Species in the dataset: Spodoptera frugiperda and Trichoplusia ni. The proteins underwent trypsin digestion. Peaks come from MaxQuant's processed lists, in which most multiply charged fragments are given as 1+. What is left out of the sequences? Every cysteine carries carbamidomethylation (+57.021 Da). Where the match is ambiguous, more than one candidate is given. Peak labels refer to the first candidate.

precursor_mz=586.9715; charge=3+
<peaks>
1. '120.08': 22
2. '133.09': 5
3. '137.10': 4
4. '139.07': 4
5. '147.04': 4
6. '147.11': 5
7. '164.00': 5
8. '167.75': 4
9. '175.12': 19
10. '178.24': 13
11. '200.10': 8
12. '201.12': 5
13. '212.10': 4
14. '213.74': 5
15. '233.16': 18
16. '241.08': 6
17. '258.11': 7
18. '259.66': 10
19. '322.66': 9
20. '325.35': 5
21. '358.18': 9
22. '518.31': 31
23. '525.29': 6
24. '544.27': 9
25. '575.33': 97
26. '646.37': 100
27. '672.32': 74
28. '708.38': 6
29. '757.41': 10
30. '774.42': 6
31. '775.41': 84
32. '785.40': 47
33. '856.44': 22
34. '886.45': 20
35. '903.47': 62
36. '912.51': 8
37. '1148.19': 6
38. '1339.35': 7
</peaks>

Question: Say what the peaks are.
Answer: 120.08 imm F, 175.12 y(1), 200.10 int. AQ, 258.11 int. QE, 259.66 y(4) 2+, 358.18 b(3), 518.31 y(4), 544.27 b(4), 575.33 y(5), 646.37 y(6), 672.32 b(5), 757.41 y(7)-H2O, 775.41 y(7), 785.40 b(6), 856.44 b(7), 886.45 y(8)-NH3, 903.47 y(8)

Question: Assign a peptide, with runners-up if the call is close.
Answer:
1. M[Oxidation]PLWQLAQEAGPFVR | 0.99